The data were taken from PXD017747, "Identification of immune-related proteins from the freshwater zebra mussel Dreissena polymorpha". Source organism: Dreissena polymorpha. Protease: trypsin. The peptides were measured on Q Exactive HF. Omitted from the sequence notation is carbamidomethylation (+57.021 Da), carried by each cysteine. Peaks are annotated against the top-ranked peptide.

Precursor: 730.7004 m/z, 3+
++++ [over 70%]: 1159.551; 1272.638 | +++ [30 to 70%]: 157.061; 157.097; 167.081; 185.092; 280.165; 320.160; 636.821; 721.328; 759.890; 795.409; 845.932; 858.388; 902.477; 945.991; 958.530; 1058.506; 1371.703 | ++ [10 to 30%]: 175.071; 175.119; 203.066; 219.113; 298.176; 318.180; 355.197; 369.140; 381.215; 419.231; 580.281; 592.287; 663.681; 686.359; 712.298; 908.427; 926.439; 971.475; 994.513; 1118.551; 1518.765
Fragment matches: no ion series assigned
Best hit: none found
Observed mass: 2189.079 Da